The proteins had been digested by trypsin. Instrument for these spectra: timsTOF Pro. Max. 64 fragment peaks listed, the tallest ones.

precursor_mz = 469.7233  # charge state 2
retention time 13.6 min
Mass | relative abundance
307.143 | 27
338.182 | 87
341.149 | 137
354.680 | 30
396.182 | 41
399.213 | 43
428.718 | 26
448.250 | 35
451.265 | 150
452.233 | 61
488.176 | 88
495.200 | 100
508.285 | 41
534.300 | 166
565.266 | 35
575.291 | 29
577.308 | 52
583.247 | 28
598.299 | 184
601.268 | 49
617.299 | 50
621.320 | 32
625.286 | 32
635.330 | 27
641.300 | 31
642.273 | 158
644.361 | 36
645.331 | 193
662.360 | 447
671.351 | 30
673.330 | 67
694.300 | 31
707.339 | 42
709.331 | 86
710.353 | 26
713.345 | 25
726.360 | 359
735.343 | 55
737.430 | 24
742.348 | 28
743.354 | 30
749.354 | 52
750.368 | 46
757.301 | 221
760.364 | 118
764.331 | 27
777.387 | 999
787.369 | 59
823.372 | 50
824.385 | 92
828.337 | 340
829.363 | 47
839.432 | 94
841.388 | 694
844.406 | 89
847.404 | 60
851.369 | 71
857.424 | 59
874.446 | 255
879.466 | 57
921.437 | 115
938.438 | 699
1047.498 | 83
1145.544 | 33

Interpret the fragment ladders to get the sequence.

The precursor's neutral mass is 937.432 Da, given m/z 469.7233 and charge 2+.

y ladder as read from the C-terminus, with water plus a proton (19.018) as the base:
y2 338.182: +319.164 = perhaps R + Y (order unknown)
y3 451.265: +113.083 = L/I
y4 598.299: +147.034 = M(+15.99)
y5 726.360: +128.061 = Q
y6 841.388: +115.028 = D
Remaining mass between the last y ion and MH+: 97.05 = P

b ions read from the N-terminal end; the starting point is a proton (1.007):
b(n) 341.149: +340.142 = a gap that this step does not resolve
b(n) 488.176: +147.027 = M(+15.99)
b(n) 601.268: +113.092 = L/I
b(n) 764.331: +163.063 = Y
Subtracting water and the last b ion from MH+: 156.10 = R

With a calculated mass of 937.433 Da, PDQM(ox)LYR is the matched peptide. Telling L from I takes more than these masses.

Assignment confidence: secure
Labelled peaks:
mz,ion
338.182,y2+
341.149,b3+
451.265,y3+
488.176,b4+
534.300,y4-CH4SO+
583.247,b5-H2O+
598.299,y4+
601.268,b5+
662.360,y5-CH4SO+
709.331,y5-NH3+
726.360,y5+
764.331,b6+
777.387,y6-CH4SO+
823.372,y6-H2O+
841.388,y6+
938.438,precursor+